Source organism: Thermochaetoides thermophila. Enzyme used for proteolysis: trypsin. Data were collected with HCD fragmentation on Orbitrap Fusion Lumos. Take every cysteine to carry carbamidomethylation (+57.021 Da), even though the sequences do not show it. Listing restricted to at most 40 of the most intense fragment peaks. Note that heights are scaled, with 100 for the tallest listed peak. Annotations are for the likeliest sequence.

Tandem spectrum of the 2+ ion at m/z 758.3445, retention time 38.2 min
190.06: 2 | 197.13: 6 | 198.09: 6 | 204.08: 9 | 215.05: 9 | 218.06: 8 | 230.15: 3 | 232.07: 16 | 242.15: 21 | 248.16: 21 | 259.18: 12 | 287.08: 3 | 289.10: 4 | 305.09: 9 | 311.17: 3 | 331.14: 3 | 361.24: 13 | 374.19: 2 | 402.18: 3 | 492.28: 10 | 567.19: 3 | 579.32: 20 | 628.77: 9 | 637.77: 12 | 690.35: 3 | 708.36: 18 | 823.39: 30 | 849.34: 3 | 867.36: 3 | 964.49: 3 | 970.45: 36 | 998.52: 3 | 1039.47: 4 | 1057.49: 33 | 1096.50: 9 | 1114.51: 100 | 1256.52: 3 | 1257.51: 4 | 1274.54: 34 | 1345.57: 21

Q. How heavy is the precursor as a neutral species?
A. M = (m/z − 1.00728) × 2 = 1514.674 Da.

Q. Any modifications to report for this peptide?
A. No modifications to list.

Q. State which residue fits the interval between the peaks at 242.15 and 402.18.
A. They sit 160.03 apart, and that matches cysteine (C) with carbamidomethylation (residue mass 160.03).

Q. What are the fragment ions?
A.
190.06: int(CG-CO)
204.08: int(AC-CO)
218.06: int(CG)
230.15: y2-H2O
232.07: int(AC)
242.15: b3
248.16: y2
287.08: int(CGS-H2O)
289.10: int(ACG)
305.09: int(CGS)
361.24: y3
374.19: a4
402.18: b4
492.28: y4
579.32: y5
628.77: y11-H2O^2+
637.77: y11^2+
690.35: y6-H2O
708.36: y6
823.39: y7
970.45: y8
1039.47: y9-H2O
1057.49: y9
1096.50: y10-H2O
1114.51: y10
1256.52: y11-H2O
1257.51: y11-NH3
1274.54: y11
1345.57: y12

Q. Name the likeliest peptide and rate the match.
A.
1. GLACGSFDESMLTK: confident

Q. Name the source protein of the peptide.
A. Putative heme binding protein (CTHT_0035090, G0S6P2, Chaetomium thermophilum), residues 113 to 126.

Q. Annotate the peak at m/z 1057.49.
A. The peak at m/z 1057.49 is the ion y9, which here means the last 9 residues (SFDESMLTK), charge 1+.

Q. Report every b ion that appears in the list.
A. b3 and b4.

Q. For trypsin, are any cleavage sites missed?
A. No, none.